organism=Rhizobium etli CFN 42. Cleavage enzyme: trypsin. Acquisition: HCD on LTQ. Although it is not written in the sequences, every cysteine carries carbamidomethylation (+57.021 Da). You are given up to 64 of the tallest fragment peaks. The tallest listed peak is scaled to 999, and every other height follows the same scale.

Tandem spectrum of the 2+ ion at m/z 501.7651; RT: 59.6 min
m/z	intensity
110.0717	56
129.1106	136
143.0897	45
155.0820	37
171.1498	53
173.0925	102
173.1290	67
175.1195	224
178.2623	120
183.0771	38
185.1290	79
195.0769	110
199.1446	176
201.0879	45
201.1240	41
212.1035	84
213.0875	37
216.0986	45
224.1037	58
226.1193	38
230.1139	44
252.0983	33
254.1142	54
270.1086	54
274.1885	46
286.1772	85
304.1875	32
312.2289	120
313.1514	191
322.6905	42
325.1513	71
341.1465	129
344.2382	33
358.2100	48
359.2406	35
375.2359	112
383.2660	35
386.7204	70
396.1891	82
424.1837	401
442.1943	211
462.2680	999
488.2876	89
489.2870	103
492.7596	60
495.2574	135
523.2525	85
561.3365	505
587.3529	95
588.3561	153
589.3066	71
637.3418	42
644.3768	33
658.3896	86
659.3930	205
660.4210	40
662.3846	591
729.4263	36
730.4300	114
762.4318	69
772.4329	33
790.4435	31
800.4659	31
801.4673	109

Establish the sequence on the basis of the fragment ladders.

Precursor m/z 501.7651, charge 2+, neutral mass 1001.516 Da.

y-ion series, C-terminus onward, starting at 19.018 (water plus a proton):
y1 175.1195: +156.1017 = R
y2 274.1885: +99.0690 = V
y3 375.2359: +101.0474 = T
y4 462.2680: +87.0321 = S
y5 561.3365: +99.0685 = V
y6 662.3846: +101.0481 = T
y ion 790.4435: +128.0589 = a gap that may be Q, or A + G (this step gives no order)
Taking the last y ion from MH+ leaves 212.08 = a gap that may be D + P (this step gives no order)

b series, reading in from the N-terminus, initial value a proton (1.007):
b2 213.0875: +212.0802 = a gap that may be D + P (this step gives no order)
b3 270.1086: +57.0211 = G
b4 341.1465: +71.0379 = A
b5 442.1943: +101.0478 = T

Sequence with mass gaps: {212.0802}GATVSTVR.

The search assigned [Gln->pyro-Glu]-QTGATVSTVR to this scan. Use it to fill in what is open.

212.0802 Da is [Gln->pyro-Glu]-QT, whose residues add up to 212.080.
Whole peptide: calculated 1001.514 Da, measured 1001.516.

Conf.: confident, 99%
Peak identities:
int. AT-H2O 155.0820
int. AT 173.0925
int. TV-CO 173.1290
y1 175.1195
b2-H2O 195.0769
int. TV 201.1240
int. TGA-H2O 212.1035
b2 213.0875
int. TGA 230.1139
b3-H2O 252.0983
b3 270.1086
y2 274.1885
a4 313.1514
y6-H2O++ 322.6905
b4 341.1465
y3-NH3 358.2100
y3 375.2359
y8-H2O++ 386.7204
b5-H2O 424.1837
b5 442.1943
y4 462.2680
parent-H2O++ 492.7596
b6-H2O 523.2525
y5 561.3365
y6-H2O 644.3768
y6 662.3846
y8-H2O 772.4329
y8 790.4435
Likely interfering peptide: EAAAAVELAR (2+, m/z 500.78): b2 201.0879, y3 359.2406, y4 488.2876, y5 587.3529, y6 658.3896, y7 729.4263, y8 800.4659